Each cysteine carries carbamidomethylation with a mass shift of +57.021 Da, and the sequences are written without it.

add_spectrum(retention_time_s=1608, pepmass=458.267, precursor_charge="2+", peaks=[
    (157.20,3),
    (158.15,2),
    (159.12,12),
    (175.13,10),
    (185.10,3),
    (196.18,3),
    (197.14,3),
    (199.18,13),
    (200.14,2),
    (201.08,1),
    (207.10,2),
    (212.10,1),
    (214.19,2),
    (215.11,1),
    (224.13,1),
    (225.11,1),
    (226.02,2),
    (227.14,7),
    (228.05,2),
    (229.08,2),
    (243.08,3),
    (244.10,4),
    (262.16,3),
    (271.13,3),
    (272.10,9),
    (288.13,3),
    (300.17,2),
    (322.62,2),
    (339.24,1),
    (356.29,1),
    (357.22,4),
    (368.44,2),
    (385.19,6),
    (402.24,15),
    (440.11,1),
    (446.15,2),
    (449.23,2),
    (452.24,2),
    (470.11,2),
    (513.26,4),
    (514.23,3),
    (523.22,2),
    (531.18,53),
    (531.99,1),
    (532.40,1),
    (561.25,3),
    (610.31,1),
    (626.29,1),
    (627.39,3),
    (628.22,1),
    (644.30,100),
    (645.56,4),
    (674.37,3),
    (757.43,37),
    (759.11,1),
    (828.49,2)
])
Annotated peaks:
  159.12 b2
  175.13 y1
  244.10 a3
  271.13 y2-NH3
  272.10 b3
  288.13 y2
  357.22 a4
  402.24 y3
  449.23 p-H2O²⁺
  513.26 y4-H2O
  531.18 y4
  531.99 y4 isotope
  627.39 y5-NH3
  644.30 y5
  757.43 y6
Proposed sequence: SAIIENLR
ID confidence: moderate
Competing matches: SALLENLR - very weak
These differ only by I and L, which have the same mass.
Observed mass: 914.519 Da

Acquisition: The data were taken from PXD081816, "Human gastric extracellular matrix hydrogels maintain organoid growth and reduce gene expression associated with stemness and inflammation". The material is from Homo sapiens. Experimental condition: clinical group: normal; extract: chloroform/methanol precipitated protein, tryptic digest. Cleaved with trypsin. The peptides were measured on Orbitrap Eclipse. Expect fragment mass errors of up to 0.5 m/z.